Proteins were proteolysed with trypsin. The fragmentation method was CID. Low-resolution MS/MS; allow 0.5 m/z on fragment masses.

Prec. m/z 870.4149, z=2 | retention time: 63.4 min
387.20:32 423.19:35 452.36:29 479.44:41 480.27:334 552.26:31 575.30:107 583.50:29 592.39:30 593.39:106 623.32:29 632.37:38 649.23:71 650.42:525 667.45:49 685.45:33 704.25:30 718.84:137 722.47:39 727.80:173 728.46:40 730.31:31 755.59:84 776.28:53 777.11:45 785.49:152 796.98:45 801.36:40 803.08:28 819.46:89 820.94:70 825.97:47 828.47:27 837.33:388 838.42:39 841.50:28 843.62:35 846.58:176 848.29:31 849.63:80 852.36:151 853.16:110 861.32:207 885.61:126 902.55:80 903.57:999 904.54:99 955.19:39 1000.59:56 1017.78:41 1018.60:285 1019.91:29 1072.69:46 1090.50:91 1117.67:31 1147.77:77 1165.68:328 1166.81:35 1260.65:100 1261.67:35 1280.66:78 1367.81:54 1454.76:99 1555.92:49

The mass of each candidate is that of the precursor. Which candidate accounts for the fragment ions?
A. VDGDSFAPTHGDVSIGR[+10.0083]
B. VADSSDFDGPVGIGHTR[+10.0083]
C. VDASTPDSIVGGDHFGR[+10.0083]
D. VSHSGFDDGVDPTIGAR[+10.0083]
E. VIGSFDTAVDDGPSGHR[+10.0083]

VADSSDFDGPVGIGHTR[+10.0083], listed as B. b and y ions that find a matching peak: 3 for A, 23 for B, 6 for C, 7 for D and 2 for E.

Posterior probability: 99%
Annotation: 423.19 [y3+]; 452.36 [y9++]; 480.27 [y4+]; 575.30 [b6+]; 583.50 [y11++]; 593.39 [y5+]; 632.37 [y6-H2O+]; 650.42 [y6+]; 718.84 [b15-H2O++ or y14-H2O++]; 722.47 [b7+]; 727.80 [y14++ or b15++]; 785.49 [y15++]; 819.46 [b8-H2O+]; 820.94 [y16++]; 828.47 [y8-H2O+]; 837.33 [b8+]; 838.42 [b8+ iso1]; 846.58 [y8+]; 861.32 [precursor-H2O++]; 885.61 [y9-H2O+]; 903.57 [y9+]; 904.54 [y9+ iso1]; 1000.59 [y10-H2O+]; 1018.60 [y10+]; 1090.50 [b11+]; 1165.68 [y11+]; 1166.81 [y11+ iso1]; 1260.65 [b13+]; 1261.67 [b13+ iso1]; 1280.66 [y12+]; 1367.81 [y13+]; 1454.76 [y14+ or b15+]